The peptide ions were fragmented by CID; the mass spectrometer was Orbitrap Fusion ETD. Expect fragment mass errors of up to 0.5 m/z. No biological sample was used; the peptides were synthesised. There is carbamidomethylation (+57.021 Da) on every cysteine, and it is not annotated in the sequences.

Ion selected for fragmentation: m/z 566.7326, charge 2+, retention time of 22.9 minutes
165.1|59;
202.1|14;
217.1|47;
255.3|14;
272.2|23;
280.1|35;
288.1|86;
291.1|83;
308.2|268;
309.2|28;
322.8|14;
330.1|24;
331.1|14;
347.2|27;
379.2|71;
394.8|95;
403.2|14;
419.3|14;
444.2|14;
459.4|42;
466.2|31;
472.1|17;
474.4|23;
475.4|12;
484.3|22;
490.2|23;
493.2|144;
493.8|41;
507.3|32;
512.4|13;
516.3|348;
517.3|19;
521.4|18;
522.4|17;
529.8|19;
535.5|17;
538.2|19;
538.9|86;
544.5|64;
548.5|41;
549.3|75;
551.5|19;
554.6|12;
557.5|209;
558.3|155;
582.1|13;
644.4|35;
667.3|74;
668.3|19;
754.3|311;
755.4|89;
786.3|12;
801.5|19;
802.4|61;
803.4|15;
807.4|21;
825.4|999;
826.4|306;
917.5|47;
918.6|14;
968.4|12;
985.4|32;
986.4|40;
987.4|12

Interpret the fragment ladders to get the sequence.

A precursor at m/z 566.7326 with charge 2+ means a neutral mass of 1131.451 Da.

y ladder from the C-terminus, baseline water + proton = 19.018:
y 347.2: +328.2 = a gap, left open
y 507.3: +160.1 = C(+57.02)
y 667.3: +160.0 = C(+57.02)
y 754.3: +87.0 = S
y 825.4: +71.1 = A
y 985.4: +160.0 = C(+57.02)
End of the y ladder to MH+: 147.1 = F

For the b series, read from the N-terminus and start from a proton (1.007):
b2 308.2: +307.2 = a gap (could be C(+57.02) + F, or C(+57.02) + M(+15.99), in either order)
b3 379.2: +71.0 = A
b4 466.2: +87.0 = S
b6 786.3: +320.1 = maybe C(+57.02) + C(+57.02)
b8 986.4: +200.1 = a gap (could be A + E, or L/I + S, or T + V, in either order)
From the final b ion to the whole peptide (MH+ minus water): 128.0 = K/Q

Result: FCASCC(200.1 Da)(K/Q), incomplete where a mass is shown.

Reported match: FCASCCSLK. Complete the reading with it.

200.1 = SL (calculated 200.116)
Whole peptide: calculated 1131.451 Da, measured 1131.451.

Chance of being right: 99%
Matched peaks: a2 280.1 | b2-NH3 291.1 | b2 308.2 | y3 347.2 | b3 379.2 | b4 466.2 | y8++ 493.2 | y4 507.3 | prec-H2O++ 557.5 | y5 667.3 | y5 iso1 668.3 | y6 754.3 | y6 iso1 755.4 | b6 786.3 | y7-H2O 807.4 | y7 825.4 | y7 iso1 826.4 | y8 985.4 | b8 986.4 | b8 iso1 987.4